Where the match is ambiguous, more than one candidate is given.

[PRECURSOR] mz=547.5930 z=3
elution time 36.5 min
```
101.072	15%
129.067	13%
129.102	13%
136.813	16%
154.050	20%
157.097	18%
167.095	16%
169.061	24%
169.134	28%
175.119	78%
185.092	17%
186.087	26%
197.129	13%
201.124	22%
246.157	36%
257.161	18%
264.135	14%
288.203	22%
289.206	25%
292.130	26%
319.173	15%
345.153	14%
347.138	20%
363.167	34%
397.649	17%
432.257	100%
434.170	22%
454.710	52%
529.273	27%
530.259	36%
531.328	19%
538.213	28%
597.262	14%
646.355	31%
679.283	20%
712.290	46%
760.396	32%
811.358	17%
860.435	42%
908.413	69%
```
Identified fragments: {"y1": 175.119, "y5": 531.328, "y6": 646.355, "y7": 760.396, "b6": 679.283, "y2-NH3": 257.161, "y10-H2O++": 530.259, "a1": 167.095}
Possible identities:
  [Carbamidomethyl]-HNGPTDTTNDGTVVR (prob. 0.20)
  H[Carbamidomethyl]NGPTDTTNDGTVVR (prob. 0.15)
  other (prob. 0.65)
Too few site-determining ions to place the modification firmly.
Observed mass: 1639.757 Da

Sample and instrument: Sample details: organism: Gallus gallus; fraction: high-pH fraction 7. Digestion was done with trypsin. Setup: Q Exactive, HCD.